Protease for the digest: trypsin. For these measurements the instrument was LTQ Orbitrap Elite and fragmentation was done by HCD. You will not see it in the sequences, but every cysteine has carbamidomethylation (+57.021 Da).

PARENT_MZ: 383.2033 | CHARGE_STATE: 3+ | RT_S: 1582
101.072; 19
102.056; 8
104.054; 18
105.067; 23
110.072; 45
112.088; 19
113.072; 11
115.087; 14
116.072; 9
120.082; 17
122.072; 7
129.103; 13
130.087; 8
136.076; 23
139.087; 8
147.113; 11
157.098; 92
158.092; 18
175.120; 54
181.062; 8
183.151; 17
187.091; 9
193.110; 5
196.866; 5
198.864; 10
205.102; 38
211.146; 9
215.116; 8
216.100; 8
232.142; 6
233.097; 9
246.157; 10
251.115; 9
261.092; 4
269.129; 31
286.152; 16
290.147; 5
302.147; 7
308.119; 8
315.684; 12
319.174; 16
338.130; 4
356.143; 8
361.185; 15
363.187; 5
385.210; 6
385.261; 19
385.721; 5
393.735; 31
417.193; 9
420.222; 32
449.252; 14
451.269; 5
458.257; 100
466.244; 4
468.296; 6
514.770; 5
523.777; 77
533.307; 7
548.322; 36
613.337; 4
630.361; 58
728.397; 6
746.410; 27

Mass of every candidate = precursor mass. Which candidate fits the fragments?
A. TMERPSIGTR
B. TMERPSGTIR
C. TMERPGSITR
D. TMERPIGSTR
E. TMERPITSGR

The peptide is TMERPITSGR (E). The b and y ions that match come to 8 for A, 8 for B, 8 for C, 9 for D and 11 for E.

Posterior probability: 99%
Fragment annotation: 458.257 -> y8(2+), 523.777 -> y9(2+), 630.361 -> y6, 175.120 -> y1, 205.102 -> a2, 420.222 -> y4, 393.735 -> y7(2+), 112.088 -> R-17 immonium, 104.054 -> M immonium, 158.092 -> y1-17, 183.151 -> int PI-28, 286.152 -> int ER, 319.174 -> y3, 449.252 -> y8-18(2+), 315.684 -> y6(2+), 233.097 -> b2, 211.146 -> int PI, 417.193 -> int MER, 215.116 -> y2-17, 102.056 -> E immonium, 302.147 -> y3-17, 533.307 -> y5, 232.142 -> y2, 468.296 -> int RPIT, 514.770 -> y9-18(2+), 613.337 -> y6-17, 261.092 -> int ME